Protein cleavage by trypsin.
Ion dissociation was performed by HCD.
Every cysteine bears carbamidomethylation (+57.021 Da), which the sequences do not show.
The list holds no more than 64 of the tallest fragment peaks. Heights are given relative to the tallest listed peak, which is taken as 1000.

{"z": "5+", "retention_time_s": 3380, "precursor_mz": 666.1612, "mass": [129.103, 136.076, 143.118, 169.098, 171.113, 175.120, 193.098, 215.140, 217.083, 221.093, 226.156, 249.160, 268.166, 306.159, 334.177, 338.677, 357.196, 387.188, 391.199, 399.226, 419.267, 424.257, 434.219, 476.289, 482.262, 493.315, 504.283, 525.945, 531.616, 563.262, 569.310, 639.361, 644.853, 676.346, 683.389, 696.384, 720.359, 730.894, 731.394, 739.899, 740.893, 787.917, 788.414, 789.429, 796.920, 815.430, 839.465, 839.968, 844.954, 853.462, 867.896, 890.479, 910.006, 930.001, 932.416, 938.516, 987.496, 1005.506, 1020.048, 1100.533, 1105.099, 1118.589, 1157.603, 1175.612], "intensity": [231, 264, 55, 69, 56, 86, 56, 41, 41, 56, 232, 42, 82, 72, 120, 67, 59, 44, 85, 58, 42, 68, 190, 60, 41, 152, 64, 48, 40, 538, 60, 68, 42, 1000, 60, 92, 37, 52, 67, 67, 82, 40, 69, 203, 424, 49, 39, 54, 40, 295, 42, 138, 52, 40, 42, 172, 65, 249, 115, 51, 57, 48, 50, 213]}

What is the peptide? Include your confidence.
PKPAVPMKPMSINSNLLGYIGIDTIIEQMR, high

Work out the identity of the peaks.
immonium Y = 136.076 | int AV-CO = 143.118 | int PA = 169.098 | int AV = 171.113 | y(1) = 175.120 | int GY-CO = 193.098 | int TI = 215.140 | int DT = 217.083 | int GY = 221.093 | b(2) = 226.156 | int PAV = 268.166 | y(2) = 306.159 | int LGY = 334.177 | y(5) 2+ = 338.677 | int PMK = 357.196 | int GIDT = 387.188 | int GYIG = 391.199 | int IGID = 399.226 | y(3) = 434.219 | b(5)-NH3 = 476.289 | b(5) = 493.315 | b(15) 3+ = 531.616 | y(4) = 563.262 | b(16) 3+ = 569.310 | b(12) 2+ = 639.361 | y(11) 2+ = 644.853 | y(5) = 676.346 | b(13) 2+ = 696.384 | b(14)-H2O 2+ = 730.894 | b(14)-H2O 2+ isotope = 731.394 | b(14) 2+ = 739.899 | b(15)-H2O 2+ = 787.917 | b(15)-NH3 2+ = 788.414 | y(6) = 789.429 | b(15) 2+ = 796.920 | b(16)-NH3 2+ = 844.954 | b(16) 2+ = 853.462 | y(7) = 890.479 | b(17) 2+ = 910.006 | b(18)-NH3 2+ = 930.001 | b(18) 2+ = 938.516 | y(8)-H2O = 987.496 | y(8) = 1005.506 | b(19) 2+ = 1020.048 | b(21) 2+ = 1105.099 | y(9) = 1118.589 | y(10)-H2O = 1157.603 | y(10) = 1175.612

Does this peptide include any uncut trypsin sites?
Zero.